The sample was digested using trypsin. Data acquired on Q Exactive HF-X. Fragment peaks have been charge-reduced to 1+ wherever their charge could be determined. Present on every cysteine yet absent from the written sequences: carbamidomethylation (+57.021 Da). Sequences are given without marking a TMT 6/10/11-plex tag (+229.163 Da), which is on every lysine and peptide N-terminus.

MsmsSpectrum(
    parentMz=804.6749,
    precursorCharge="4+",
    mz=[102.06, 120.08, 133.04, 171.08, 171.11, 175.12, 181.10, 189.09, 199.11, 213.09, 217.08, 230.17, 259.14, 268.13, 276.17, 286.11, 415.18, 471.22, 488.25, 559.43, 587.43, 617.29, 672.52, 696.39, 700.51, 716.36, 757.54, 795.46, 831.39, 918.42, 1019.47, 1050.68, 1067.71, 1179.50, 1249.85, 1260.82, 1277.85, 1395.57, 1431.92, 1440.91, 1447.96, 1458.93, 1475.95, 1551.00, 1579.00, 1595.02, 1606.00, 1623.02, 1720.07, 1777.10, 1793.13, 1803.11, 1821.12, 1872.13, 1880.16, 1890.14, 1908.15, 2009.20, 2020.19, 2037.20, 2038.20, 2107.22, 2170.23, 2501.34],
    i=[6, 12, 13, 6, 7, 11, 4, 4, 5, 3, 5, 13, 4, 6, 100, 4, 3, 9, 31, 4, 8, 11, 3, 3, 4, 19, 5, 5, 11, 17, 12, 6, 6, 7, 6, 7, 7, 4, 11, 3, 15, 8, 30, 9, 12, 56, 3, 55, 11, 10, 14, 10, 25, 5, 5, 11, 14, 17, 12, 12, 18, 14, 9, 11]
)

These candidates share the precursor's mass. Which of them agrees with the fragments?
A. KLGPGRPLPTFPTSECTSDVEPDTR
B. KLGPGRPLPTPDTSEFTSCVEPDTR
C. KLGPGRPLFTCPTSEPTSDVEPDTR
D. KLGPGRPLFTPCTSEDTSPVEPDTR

A - KLGPGRPLPTFPTSECTSDVEPDTR. Number of matched b and y ions: 21 for A, 11 for B, 13 for C and 11 for D.

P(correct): 99%
What each peak is: y1 (175.12) | y2 (276.17) | y4 (488.25) | y5 (617.29) | y6 (716.36) | y7 (831.39) | y8 (918.42) | y9 (1019.47) | y10 (1179.50) | y12 (1395.57) | b1 (587.43) | b2 (700.51) | b3 (757.54) | b6 (1067.71) | b8 (1277.85) | b10 (1475.95) | b11 (1623.02) | b12 (1720.07) | b13 (1821.12) | b14 (1908.15) | b15 (2037.20) | y2-17 (259.14) | y4-17 (471.22) | b6-17 (1050.68) | b8-17 (1260.82) | b10-17 (1458.93) | b11-17 (1606.00) | b13-18 (1803.11) | b14-18 (1890.14) | a1 (559.43) | a2 (672.52) | a8 (1249.85) | a10 (1447.96) | a11 (1595.02) | a13 (1793.13) | a14 (1880.16) | a15 (2009.20) | int TS-18 (171.08) | int LG (171.11) | int PT-18 (181.10) | int TS (189.09) | int PT (199.11) | int PD (213.09) | int SE (217.08) | int PTSE (415.18) | imm E (102.06) | imm F (120.08) | imm C(cam) (133.04) | intact tag (230.17) | b15 isotope (2038.20)